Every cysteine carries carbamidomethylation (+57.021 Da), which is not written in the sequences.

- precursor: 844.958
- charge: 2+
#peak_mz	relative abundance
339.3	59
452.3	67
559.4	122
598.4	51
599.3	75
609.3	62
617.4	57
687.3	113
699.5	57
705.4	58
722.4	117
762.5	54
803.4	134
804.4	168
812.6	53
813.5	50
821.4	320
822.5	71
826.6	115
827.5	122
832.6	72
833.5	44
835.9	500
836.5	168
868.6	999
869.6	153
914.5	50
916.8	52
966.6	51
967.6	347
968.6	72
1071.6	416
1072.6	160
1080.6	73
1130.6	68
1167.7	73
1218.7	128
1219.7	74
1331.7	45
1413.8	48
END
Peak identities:
y5	559.4
y8 +PLV	868.6
y9 +V	967.6
y10 +L	1080.6
y11 +S	1167.7
y13 +MD	1413.8
b5	609.3
b6 +L	722.4
b7 +V	821.4
b10 +PLV	1130.6
b6-NH3	705.4
b7-H2O	803.4
b7-NH3	804.4
parent-H2O++	835.9
b7 13C	822.5
y8 13C	869.6
y9 13C	968.6
Possible sequences:
#1 QFMDSLVPLVISSPR, highly likely, 90%
Elemental formula: C76H125N19O22S; Theoretical neutral mass: 1687.8967 Da; Intensity explained: 61%; Bonds covered: 6 of 14; Measured neutral mass: 1687.901 Da; Stretches of unproven order: Q1-F2, M3-D4, P8-V10, I11-R15

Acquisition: The sample originates from Magallana gigas. Sample details: material: gill mitochondria; extract: phosphoprotein-enriched mitochondrial proteins. Digestion of the proteins employed trypsin. The fragment scans are low resolution (about ±0.5 m/z).